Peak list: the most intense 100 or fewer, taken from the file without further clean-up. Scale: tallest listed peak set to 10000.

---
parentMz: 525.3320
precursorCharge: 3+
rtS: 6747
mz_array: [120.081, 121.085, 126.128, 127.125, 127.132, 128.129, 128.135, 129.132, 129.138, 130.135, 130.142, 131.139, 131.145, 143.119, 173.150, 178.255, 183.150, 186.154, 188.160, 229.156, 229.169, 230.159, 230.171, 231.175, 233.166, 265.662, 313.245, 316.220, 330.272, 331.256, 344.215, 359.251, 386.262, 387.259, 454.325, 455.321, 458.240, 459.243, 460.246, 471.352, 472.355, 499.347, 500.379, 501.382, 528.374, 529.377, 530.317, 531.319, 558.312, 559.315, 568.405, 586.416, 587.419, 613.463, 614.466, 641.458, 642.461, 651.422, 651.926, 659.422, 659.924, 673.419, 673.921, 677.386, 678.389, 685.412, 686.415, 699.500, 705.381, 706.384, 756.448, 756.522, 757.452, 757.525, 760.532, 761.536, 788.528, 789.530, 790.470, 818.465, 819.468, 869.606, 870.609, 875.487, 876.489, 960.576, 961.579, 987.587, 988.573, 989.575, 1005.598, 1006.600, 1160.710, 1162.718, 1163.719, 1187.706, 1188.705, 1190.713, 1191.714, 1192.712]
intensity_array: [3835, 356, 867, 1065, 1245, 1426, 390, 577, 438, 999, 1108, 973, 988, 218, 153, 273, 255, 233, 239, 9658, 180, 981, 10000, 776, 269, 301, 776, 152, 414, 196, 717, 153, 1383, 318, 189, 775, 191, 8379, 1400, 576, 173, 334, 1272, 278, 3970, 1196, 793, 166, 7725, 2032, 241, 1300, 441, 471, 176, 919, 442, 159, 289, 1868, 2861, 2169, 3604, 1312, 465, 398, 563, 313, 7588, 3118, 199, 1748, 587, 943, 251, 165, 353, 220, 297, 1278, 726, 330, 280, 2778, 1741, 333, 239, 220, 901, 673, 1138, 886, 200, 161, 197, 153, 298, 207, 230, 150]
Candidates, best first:
  [TMT6plex]-NDVFLGLK[TMT6plex]PL, 0.99
Formula: C69[13C]8H126N14[15N]2O18; Calculated mass: 1572.9645 Da; Bond coverage: 8 of 9; Precursor neutral mass: 1572.974 Da; Order not shown by the fragments: P9-L10
Assigned peaks:
immonium F 120.081
immonium F iso1 121.085
reporter ion 126.128
reporter ion 127.125
reporter ion 127.132
reporter ion 128.129
reporter ion 128.135
reporter ion 129.132
reporter ion 129.138
reporter ion 130.135
reporter ion 130.142
reporter ion 131.139
reporter ion 131.145
y2 229.156
y2 iso1 230.159
tag ion 230.171
tag ion iso1 231.175
a1 316.220
b1 344.215
K[TMT6plex]P internal 455.321
b2 459.243
b2 iso1 460.246
LK[TMT6plex] internal 471.352
LK[TMT6plex] internal iso1 472.355
GLK[TMT6plex] internal 528.374
GLK[TMT6plex] internal iso1 529.377
a3 530.317
a3 iso1 531.319
b3 558.312
b3 iso1 559.315
y3-H2O 568.405
y3 586.416
y3 iso1 587.419
LGLK[TMT6plex] internal 641.458
LGLK[TMT6plex] internal iso1 642.461
b8(2+) 673.419
a4 677.386
a4 iso1 678.389
y4 699.500
b4 705.381
b4 iso1 706.384
y5 756.522
y5 iso1 757.525
a5 790.470
b5 818.465
b5 iso1 819.468
y6 869.606
y6 iso1 870.609
b6 875.487
b6 iso1 876.489
a7 960.576
a7 iso1 961.579
b7 988.573
b7 iso1 989.575

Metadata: The origin of the sample is Desulfitobacterium hafniense DCB-2. enzyme=trypsin. MS instrument: Orbitrap Fusion Lumos | fragmentation: HCD.